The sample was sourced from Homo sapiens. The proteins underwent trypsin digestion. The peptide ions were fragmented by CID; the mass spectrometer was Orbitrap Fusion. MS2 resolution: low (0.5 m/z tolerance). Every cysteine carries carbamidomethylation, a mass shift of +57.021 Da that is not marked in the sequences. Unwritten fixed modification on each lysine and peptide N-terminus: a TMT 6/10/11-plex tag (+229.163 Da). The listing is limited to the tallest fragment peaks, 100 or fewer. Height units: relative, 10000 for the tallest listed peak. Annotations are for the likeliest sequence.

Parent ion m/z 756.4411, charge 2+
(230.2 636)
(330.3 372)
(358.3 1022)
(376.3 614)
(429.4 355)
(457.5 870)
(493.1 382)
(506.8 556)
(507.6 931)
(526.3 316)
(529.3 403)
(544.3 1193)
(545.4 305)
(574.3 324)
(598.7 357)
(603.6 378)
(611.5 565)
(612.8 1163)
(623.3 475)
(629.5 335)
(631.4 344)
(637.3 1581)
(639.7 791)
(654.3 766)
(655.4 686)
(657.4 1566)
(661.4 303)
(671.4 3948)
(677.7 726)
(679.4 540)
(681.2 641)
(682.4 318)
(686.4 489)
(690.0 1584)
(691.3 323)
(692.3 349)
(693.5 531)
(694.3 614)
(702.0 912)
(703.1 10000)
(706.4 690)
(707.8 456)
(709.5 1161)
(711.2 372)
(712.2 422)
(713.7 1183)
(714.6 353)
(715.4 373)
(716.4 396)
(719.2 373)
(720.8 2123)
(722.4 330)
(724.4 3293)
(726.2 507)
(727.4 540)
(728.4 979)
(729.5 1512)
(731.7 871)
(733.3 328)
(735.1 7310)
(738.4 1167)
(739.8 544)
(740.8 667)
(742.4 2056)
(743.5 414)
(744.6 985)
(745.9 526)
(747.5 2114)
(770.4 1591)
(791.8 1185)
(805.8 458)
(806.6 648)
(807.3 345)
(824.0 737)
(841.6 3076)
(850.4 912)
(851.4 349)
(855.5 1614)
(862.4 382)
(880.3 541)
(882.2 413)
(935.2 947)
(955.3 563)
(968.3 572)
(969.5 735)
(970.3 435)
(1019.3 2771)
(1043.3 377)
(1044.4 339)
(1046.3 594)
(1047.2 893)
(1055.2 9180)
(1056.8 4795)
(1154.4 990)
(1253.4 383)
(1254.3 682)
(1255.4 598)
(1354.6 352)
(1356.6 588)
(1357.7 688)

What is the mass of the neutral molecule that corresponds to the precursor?
The calculation (m/z − 1.00728) × 2 returns 1510.868 Da.

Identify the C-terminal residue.
Arginine, written R.

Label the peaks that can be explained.
574.3 = y5, 671.4 = y6 +P, 742.4 = y7 +A, 855.5 = y8 +I, 1055.2 = y10 +SL, 1154.4 = y11 +V, 358.3 = b1 +Q, 457.5 = b2 +V, 544.3 = b3 +S, 657.4 = b4 +L, 770.4 = b5 +I, 841.6 = b6 +A, 654.3 = y6-NH3, 526.3 = b3-H2O, 330.3 = a1, 429.4 = a2, 629.5 = a4, 747.5 = prec-H2O^2+, 545.4 = b3 iso1, 743.5 = y7 iso1

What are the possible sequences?
- QVSLIAPPQSSR	almost certain

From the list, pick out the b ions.
b1, b2, b3, b4, b5 and b6.

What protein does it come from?
Isoform 6 of Zinc finger protein 64 (ZFP64, Q9NTW7-4), residues 543 to 554; the same sequence is also encoded elsewhere (other genes: 1).

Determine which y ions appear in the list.
y5, y6, y7, y8, y10 and y11.